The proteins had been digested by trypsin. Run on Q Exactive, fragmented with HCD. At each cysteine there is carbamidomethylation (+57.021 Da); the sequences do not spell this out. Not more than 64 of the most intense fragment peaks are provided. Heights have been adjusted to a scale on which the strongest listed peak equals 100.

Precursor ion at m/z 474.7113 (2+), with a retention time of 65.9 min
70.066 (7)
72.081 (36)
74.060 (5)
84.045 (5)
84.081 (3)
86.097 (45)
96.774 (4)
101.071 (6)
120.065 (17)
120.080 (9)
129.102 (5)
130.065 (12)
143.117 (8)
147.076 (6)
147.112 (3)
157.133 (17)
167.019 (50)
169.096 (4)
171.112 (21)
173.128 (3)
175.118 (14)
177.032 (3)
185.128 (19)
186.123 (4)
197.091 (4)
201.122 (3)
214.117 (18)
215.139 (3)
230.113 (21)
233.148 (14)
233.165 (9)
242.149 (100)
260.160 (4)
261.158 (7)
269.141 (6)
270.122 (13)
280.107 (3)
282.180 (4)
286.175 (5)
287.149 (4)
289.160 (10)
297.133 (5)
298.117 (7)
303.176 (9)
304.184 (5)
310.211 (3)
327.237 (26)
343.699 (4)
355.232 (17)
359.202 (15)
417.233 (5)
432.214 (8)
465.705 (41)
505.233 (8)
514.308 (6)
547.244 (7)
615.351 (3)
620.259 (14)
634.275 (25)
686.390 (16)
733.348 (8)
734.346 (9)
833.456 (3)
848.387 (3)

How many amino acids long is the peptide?
Its length is 7 residues.

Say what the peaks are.
y1+ +R = 175.12; y2+ +N = 289.16; y4+ +SE = 505.23; y5+ +E = 634.28; b2-H2O+ = 297.13; b2-NH3+ = 298.12; a1+ = 101.07; a2+ = 287.15; prec-H2O++ = 465.71; E-H2O immonium = 84.05

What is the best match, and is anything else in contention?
{"QWESENR": "fairly high, 90%"}

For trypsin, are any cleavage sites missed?
Zero.

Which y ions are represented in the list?
y1, y2, y4 and y5.

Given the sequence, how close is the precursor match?
The theoretical m/z is 474.7121, which gives an error of -1.7 ppm.

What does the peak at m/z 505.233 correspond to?
The peak at m/z 505.233 is y4+: the last 4 residues (SENR), charge 1+.